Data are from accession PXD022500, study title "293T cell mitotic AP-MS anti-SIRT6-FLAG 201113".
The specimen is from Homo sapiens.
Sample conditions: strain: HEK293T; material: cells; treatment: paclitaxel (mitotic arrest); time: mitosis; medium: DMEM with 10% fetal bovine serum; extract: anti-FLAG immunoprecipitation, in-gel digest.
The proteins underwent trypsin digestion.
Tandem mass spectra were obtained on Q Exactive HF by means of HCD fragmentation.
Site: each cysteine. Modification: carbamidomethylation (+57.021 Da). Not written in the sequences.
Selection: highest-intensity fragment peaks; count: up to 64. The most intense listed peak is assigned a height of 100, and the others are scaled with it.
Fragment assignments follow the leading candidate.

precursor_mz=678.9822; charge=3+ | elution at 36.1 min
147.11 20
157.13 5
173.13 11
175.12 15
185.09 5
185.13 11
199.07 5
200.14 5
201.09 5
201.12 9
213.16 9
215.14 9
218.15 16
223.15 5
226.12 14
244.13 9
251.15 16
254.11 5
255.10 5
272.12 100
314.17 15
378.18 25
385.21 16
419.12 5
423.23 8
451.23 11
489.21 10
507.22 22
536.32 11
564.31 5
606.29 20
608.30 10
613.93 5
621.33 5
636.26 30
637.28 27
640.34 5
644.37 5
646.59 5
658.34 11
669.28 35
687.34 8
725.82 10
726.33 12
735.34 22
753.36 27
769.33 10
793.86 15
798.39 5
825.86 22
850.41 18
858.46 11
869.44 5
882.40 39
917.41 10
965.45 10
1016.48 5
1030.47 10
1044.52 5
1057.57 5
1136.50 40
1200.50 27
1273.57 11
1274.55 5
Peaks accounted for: y1 +K = 147.11; y2 +A = 218.15; y3 +C = 378.18; y4 +E = 507.22; y4^2+ = 254.11; y5 +E = 636.26; y6 +V = 735.34; y7 +F = 882.40; y10 +GNM(ox) = 1200.50; y11^2+ +H = 669.28; y12^2+ +L = 725.82; y14^2+ +AE = 825.86; b2 +(fo)-DK = 272.12; b3 +L = 385.21; y2-18 = 200.14; y2-17 = 201.12; y4-18 = 489.21; y11-64 = 1273.57; y11-64^2+ = 637.28; y14-64^2+ = 793.86; b2-17 = 255.10; b10-17 = 1136.50; a2 = 244.13; LA-28 internal = 157.13; LA internal = 185.13; AE internal = 201.09; LH-28 internal = 223.15; LH internal = 251.15; LAE internal = 314.17; EEC internal = 419.12; AELH internal = 451.23; y12^2+ 13C = 726.33
Interpretation: (fo)-DKLAELHGNM(ox)FVEECAK - tentative, 45%; or DK(fo)LAELHGNM(ox)FVEECAK - tentative, 45%
Same sequence; the site is what is uncertain.
Taxon: Homo sapiens | Neutral mass: 2033.925 Da